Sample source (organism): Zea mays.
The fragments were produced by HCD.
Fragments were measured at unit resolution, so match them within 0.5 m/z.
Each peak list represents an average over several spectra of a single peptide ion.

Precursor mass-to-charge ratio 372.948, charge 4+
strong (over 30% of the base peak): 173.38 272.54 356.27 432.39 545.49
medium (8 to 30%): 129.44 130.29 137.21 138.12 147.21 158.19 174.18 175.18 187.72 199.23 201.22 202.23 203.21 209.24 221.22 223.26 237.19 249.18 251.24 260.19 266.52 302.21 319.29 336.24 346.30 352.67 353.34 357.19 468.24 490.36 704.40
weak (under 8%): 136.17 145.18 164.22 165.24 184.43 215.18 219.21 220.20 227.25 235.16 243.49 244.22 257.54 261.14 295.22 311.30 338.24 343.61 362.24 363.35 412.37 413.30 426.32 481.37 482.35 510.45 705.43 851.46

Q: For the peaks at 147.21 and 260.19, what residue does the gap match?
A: Gap of 112.98 observed, consistent with residue mass 113.08 for leucine or isoleucine (L/I).

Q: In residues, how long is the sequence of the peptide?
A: The peptide is 13 residues long.

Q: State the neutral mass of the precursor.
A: 1487.763 Da, i.e. (m/z − 1.00728) × 4.

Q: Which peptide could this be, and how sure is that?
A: HVHASGDFQHLLK
Certainty: very high, 99%
Alternative assignments: nothing close

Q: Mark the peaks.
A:
- 147.21: y1
- 260.19: y2
- 510.45: y4
- 237.19: b2
- 223.26: b4^2+
- 704.40: b7
- 352.67: b7^2+
- 851.46: b8
- 426.32: b8^2+
- 490.36: b9^2+
- 219.21: b2-H2O
- 209.24: a2
- 346.30: a3
- 356.27: b3-H2O or y3-NH3
- 705.43: b7 isotope

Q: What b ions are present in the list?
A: b2, b4, b7, b8 and b9.

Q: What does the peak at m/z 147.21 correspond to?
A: For m/z 147.21, the assignment is y1: the last residue (K), charge 1+.